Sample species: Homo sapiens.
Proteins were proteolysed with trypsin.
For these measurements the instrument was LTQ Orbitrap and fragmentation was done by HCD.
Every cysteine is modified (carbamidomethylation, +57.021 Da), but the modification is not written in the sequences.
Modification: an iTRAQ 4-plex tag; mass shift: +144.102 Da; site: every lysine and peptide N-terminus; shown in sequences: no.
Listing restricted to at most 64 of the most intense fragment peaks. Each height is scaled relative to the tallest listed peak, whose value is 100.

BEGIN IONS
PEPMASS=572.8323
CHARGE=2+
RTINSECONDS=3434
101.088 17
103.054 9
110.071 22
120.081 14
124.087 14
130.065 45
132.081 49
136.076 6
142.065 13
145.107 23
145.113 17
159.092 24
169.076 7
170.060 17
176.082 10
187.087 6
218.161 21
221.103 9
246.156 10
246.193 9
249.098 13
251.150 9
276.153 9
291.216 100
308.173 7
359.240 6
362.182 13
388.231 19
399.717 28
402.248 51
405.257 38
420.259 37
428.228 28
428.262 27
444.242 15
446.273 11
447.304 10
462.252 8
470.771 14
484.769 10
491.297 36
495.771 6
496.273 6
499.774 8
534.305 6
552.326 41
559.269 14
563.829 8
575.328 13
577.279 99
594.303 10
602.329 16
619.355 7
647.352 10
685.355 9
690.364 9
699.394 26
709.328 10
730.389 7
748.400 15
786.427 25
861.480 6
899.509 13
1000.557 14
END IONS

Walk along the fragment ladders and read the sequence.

Given a precursor m/z of 572.8323 and a charge of 2+, the neutral mass equals 1143.650 Da.

y series, C-terminal end first, starting from the mass of water plus a proton (19.018):
y1 291.216: +272.198 = K(+144.10)
y2 405.257: +114.041 = N
y3 552.326: +147.069 = F
y4 699.394: +147.068 = F
y5 786.427: +87.033 = S
y6 899.509: +113.082 = L/I
The gap from the last y ion to the whole peptide (MH+) is 245.15, which corresponds to T with the terminal +144.10

b ladder, starting at 1.007 for a proton, read from the N-terminus:
b1 246.156: +245.149 = T with the terminal +144.10
b2 359.240: +113.084 = L/I
b3 446.273: +87.033 = S

The peptide TLSFFNK is the match, with a theoretical mass of 1143.653 Da. The mass differences alone cannot distinguish L from I.

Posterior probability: 0.99
Peak labels:
m/z 291.216: y1
m/z 552.326: y3
m/z 405.257: y2
m/z 428.262: b3-H2O
m/z 699.394: y4
m/z 786.427: y5
m/z 145.107: whole tag
m/z 218.161: a1
m/z 388.231: y2-NH3
m/z 120.081: immonium F
m/z 899.509: y6
m/z 575.328: b4-H2O
m/z 446.273: b3
m/z 246.156: b1
m/z 563.829: precursor-H2O²⁺
m/z 359.240: b2